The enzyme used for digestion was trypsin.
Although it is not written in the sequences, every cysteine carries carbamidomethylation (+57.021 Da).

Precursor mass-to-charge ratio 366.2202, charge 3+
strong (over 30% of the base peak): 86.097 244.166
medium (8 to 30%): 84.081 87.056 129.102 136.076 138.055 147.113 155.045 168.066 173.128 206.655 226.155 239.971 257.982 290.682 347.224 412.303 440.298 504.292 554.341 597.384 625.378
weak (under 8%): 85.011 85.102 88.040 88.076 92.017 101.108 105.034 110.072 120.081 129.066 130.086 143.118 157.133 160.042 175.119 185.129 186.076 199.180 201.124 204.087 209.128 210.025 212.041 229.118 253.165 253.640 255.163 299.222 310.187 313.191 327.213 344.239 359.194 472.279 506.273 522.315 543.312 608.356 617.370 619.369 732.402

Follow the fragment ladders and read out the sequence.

A neutral mass of 1095.639 Da follows from the precursor at m/z 366.2202 with charge 3+.

y series (read from the C-terminus; start 19.018, water plus a proton):
y1 147.113: +128.095 = K
y2 244.166: +97.053 = P
y3 359.194: +115.028 = D
y4 472.279: +113.085 = L/I
y5 543.312: +71.033 = A
Mass difference, last y ion to MH+: 553.33 = a gap that this step does not resolve

Starting from a proton (1.007), the b series reads from the N-terminus:
b 327.213: +326.206 = a gap that this step does not resolve
b 440.298: +113.085 = L/I
b 554.341: +114.043 = N
b 625.378: +71.037 = A

Together the steps give (326.206 Da)LNALDPK, with each open stretch written as its mass. Read L as L or I.

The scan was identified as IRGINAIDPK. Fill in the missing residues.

Gap 326.206 -> IRG (326.207)
The peptide's calculated mass is 1095.640 Da.

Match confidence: near certain
Ion assignments:
- imm(K-NH3), 84.081
- imm(L/I), 86.097
- imm(N), 87.056
- imm(D), 88.040
- imm(K), 101.108
- y_1-H2O, 129.102
- y_1-NH3, 130.086
- y_1, 147.113
- internal AI-CO, 157.133
- internal AI, 185.129
- internal ID-CO, 201.124
- y_2-H2O, 226.155
- internal ID, 229.118
- y_2, 244.166
- b_2-NH3, 253.165
- a_3, 299.222
- b_3-NH3, 310.187
- b_6²⁺, 313.191
- b_3, 327.213
- y_3, 359.194
- a_4, 412.303
- b_4, 440.298
- y_4, 472.279
- y_5, 543.312
- b_5, 554.341
- a_6, 597.384
- b_6-NH3, 608.356
- b_6, 625.378